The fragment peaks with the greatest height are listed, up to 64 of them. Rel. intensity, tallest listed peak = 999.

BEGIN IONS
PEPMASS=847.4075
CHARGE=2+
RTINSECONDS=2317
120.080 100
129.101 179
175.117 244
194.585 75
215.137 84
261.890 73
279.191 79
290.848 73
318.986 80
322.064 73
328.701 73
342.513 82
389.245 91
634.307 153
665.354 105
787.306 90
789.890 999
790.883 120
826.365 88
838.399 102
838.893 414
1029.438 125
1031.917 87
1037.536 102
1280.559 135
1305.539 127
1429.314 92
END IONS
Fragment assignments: 120.08 = immonium F | 175.12 = y1 | 215.14 = internal TL | 389.25 = y3 | 665.35 = y5 | 787.31 = b7 | 789.89 = y13^2 | 838.40 = precursor-18^2 | 838.89 = precursor-17^2 | 1029.44 = b9 | 1305.54 = b11
Potential peptides:
#1 DAARDEEIEFETLR 90%
Mods: none | Theoretical neutral mass: 1692.7955 Da | Precursor error: +2.9 ppm | Bond coverage: 5 of 13 | Protein match: SH3 domain-containing protein (pix-1, Q21430) | Protein's organism: Caenorhabditis elegans | Neutral mass: 1692.800 Da | Order not fixed by the main ion series: A2-E7, I8-E9, F10-E11, T12-L13

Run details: The material is from Caenorhabditis elegans. Conditions of this sample: material: embryos; treatment: heat stress (26 °C); extract: GFP-Trap immunoprecipitation. The enzyme used for digestion was trypsin. Data were collected with HCD fragmentation on Orbitrap Exploris 480.